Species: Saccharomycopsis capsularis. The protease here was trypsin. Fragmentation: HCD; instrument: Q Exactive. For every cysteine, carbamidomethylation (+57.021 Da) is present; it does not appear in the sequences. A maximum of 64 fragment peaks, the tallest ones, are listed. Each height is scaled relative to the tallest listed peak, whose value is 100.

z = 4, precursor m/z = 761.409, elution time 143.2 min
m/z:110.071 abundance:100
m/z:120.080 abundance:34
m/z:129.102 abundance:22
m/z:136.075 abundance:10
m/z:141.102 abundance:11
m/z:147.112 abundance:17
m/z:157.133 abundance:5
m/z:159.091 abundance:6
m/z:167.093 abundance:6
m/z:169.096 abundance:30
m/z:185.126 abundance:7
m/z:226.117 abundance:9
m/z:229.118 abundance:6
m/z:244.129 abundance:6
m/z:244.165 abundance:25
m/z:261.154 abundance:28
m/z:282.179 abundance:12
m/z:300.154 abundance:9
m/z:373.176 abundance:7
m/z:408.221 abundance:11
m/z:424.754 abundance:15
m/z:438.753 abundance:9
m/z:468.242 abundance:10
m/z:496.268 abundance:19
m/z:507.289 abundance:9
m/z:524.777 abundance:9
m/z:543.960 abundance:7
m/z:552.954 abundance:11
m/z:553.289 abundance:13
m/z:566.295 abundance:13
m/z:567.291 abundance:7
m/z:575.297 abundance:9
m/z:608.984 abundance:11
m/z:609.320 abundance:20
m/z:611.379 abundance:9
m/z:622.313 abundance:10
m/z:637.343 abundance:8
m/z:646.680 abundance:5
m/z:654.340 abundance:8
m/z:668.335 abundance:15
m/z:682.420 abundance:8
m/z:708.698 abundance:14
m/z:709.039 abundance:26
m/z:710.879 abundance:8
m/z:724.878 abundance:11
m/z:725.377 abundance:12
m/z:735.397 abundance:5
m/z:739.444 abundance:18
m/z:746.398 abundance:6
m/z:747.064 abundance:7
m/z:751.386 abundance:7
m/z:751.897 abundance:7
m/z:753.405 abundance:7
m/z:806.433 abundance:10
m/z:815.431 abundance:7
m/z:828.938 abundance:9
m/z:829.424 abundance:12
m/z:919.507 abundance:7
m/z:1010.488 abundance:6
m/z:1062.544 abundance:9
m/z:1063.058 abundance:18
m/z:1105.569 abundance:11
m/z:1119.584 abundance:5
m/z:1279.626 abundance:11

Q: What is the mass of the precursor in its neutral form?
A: Subtract 1.00728 from the m/z and multiply the result by 4: 3041.607 Da.

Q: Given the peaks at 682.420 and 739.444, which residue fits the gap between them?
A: They sit 57.024 apart, and that matches glycine (G) (residue mass 57.021).

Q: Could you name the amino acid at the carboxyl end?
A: Lysine (K).

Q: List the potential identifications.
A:
  LREVLAGHDGTWIAHPAIADIALDVFNK	99%

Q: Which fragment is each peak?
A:
m/z 110.071: imm H
m/z 120.080: imm F
m/z 129.102: y1-H2O
m/z 141.102: PA-CO internal
m/z 147.112: y1
m/z 157.133: LA-CO internal
m/z 159.091: imm W
m/z 169.096: PA internal
m/z 185.126: LA internal
m/z 229.118: EV internal
m/z 244.129: y2-NH3
m/z 261.154: y2
m/z 282.179: PAI internal
m/z 300.154: IAD internal
m/z 408.221: y3
m/z 438.753: b8²⁺
m/z 468.242: PAIAD internal
m/z 496.268: b9²⁺
m/z 507.289: y4
m/z 524.777: b10²⁺
m/z 552.954: b15³⁺
m/z 553.289: y10²⁺
m/z 566.295: b11-H2O²⁺
m/z 575.297: b11²⁺
m/z 608.984: b17³⁺
m/z 609.320: b17³⁺ M+1
m/z 611.379: b5
m/z 622.313: y5
m/z 646.680: b18³⁺
m/z 668.335: b12²⁺
m/z 682.420: b6
m/z 708.698: b20³⁺
m/z 724.878: b13²⁺
m/z 725.377: b13²⁺ M+1
m/z 735.397: y6
m/z 739.444: b7
m/z 746.398: b21³⁺
m/z 751.386: b14-H2O²⁺
m/z 751.897: b14-NH3²⁺
m/z 753.405: y14-H2O²⁺
m/z 806.433: y7
m/z 828.938: b15²⁺
m/z 919.507: y8
m/z 1062.544: b20²⁺
m/z 1105.569: y10

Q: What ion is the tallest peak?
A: Peak at m/z 110.071, assigned imm H: the immonium ion of histidine.

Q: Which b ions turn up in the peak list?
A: b5, b6, b7, b8, b9, b10, b11, b12, b13, b15, b17, b18, b20 and b21.

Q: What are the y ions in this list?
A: y1, y2, y3, y4, y5, y6, y7, y8 and y10.